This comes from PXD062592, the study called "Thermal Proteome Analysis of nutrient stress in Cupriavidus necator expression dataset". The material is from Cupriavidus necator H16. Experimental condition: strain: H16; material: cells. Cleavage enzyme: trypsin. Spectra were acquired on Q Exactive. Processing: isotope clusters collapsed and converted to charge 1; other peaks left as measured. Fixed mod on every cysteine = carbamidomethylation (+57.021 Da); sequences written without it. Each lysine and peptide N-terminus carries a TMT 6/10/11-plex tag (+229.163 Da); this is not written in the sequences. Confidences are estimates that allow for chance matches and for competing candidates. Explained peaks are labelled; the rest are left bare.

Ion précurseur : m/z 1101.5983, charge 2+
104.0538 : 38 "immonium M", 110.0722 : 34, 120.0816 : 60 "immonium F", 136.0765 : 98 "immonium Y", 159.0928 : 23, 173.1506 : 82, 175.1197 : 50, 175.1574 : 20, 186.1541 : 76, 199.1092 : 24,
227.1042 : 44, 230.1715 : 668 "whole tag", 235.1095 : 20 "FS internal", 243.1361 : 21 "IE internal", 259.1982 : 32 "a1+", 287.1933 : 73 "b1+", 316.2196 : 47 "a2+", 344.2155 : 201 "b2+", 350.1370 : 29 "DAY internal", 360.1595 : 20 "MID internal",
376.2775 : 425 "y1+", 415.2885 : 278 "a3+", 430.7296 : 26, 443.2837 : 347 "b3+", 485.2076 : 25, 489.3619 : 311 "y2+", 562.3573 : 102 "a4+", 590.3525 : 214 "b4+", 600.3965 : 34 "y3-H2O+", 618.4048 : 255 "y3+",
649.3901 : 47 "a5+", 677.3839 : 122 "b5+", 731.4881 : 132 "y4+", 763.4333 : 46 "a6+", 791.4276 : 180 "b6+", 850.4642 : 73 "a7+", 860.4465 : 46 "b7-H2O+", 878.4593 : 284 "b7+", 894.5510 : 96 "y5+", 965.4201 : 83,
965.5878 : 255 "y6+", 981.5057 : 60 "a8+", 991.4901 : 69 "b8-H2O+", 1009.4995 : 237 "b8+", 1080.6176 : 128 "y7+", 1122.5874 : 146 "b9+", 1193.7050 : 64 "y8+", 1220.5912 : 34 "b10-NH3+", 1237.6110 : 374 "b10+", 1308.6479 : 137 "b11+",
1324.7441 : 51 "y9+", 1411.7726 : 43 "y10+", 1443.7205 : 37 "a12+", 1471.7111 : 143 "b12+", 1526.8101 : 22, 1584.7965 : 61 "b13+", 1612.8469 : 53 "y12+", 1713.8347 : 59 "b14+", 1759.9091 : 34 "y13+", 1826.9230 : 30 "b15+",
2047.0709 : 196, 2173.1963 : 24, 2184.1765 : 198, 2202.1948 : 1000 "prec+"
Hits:
* GGVFSNSMIDAYIELK (prob. 99%)
Chemical formula: C94[13C]8H162N20[15N]2O29S
Precursor error: +0.6 ppm
Matched intensity: 89%
From protein: Glutamine synthetase (glnA1, Q0K990)
Position in protein: 434-449
Taxon: Cupriavidus necator
Precursor neutral mass: 2201.182 Da
Order not shown by the fragments: none